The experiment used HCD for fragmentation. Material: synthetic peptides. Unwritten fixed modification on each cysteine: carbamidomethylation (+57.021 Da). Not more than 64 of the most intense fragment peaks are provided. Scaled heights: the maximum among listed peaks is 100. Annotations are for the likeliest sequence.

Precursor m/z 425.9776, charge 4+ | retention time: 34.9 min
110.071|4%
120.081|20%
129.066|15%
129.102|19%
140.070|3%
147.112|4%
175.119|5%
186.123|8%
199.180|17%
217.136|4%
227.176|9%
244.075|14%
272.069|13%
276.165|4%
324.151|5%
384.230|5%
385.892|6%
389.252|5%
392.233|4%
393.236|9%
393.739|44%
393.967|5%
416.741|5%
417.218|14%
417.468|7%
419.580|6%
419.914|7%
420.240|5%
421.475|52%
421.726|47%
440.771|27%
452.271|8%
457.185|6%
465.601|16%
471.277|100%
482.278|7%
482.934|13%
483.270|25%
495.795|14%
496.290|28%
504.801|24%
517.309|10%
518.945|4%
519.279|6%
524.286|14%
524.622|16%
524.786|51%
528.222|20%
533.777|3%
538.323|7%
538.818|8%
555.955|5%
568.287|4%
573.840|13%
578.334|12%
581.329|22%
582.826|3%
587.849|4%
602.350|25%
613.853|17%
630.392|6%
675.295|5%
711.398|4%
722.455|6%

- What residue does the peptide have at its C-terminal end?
  Arginine [R].

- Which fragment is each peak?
  - 175.119: y1 +R
- 276.165: y2 +T
- 389.252: y3 +L
- 517.309: y4 +Q
- 630.392: y5 +I
- 384.230: y6^2+ +H
- 440.771: y7^2+ +L
- 504.801: y8^2+ +Q
- 578.334: y9^2+ +F
- 385.892: y9^3+
- 613.853: y10^2+ +A
- 452.271: y11^3+ +K
- 471.277: y12^3+ +G
- 524.622: y13^3+ +C
- 186.123: y3-H2O^2+
- 495.795: y8-H2O^2+
- 496.290: y8-NH3^2+
- 272.069: b2-H2O
- 457.185: b4-H2O
- 528.222: b5-H2O
- 675.295: b6-H2O
- 421.475: precursor-H2O^4+
- 421.726: precursor-NH3^4+
- 110.071: immonium H
- 120.081: immonium F

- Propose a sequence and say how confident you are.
  ECGKAFQLHIQLTR (prob. 99%)